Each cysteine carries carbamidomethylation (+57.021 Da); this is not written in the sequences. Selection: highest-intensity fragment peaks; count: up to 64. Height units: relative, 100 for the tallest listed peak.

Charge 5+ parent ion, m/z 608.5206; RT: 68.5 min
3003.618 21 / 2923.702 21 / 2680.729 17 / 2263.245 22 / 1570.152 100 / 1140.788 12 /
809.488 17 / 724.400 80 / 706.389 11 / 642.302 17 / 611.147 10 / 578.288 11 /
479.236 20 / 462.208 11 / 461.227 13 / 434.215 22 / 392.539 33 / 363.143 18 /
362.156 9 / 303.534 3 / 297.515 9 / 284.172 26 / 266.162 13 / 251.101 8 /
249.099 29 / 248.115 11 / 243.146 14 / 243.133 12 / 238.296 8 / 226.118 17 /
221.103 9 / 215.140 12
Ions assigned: 284.172 is y2 +HK | 724.400 is y6 | 479.236 is b5 | 642.302 is b6 +Y | 266.162 is y2-H2O | 706.389 is y6-H2O | 248.115 is b2-H2O | 249.099 is b2-NH3 | 362.156 is b4-H2O | 363.143 is b4-NH3 | 461.227 is b5-H2O | 462.208 is b5-NH3
Putative peptide: QHGGVYACFIRPSILELMNKPTELHK
Estimated confidence: low, 60%

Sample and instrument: Sample from Schistosoma mansoni. Sample details: material: esophageal fragment; time: adult, 45 days after mouse infection. The digesting enzyme was trypsin.